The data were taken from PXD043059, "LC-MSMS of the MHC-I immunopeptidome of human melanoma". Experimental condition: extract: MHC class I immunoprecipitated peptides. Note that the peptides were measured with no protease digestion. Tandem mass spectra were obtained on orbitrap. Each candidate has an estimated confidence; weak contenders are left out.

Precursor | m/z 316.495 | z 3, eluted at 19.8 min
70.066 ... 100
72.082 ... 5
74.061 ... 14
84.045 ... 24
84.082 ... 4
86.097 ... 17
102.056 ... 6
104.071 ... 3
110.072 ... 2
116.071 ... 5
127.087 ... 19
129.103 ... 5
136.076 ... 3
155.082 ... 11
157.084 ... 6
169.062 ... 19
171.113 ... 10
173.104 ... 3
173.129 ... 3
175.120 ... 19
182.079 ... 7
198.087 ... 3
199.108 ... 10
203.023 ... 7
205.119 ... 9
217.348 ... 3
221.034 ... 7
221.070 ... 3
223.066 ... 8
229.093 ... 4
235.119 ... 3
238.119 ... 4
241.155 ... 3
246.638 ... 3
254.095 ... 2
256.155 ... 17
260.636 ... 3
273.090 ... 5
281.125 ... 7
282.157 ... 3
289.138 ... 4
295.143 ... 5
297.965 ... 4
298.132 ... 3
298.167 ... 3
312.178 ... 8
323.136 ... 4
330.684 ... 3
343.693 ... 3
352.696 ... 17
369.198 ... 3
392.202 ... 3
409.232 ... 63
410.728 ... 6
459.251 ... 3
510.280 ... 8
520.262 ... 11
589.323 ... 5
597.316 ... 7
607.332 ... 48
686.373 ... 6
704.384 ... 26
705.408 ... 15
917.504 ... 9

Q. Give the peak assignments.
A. 175.120 [y1]; 312.178 [y2]; 409.232 [y3]; 205.119 [y3^2+]; 510.280 [y4]; 607.332 [y5]; 704.384 [y6]; 352.696 [y6^2+]; 392.202 [y3-17]; 246.638 [y4-18^2+]; 589.323 [y5-18]; 686.373 [y6-18]; 343.693 [y6-18^2+]; 169.062 [b2-18]; 323.136 [b4-18]; 102.056 [a1]; 127.087 [internal-GP-28]; 155.082 [internal-GP]; 171.113 [internal-PT-28]; 199.108 [internal-PT]; 235.119 [internal-PH]; 70.066 [imm. P]; 74.061 [imm. T]; 84.045 [imm. E-18]; 110.072 [imm. H]

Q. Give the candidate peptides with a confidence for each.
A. EGGPPTPHR (very strong)

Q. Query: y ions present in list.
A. y1, y2, y3, y4, y5 and y6.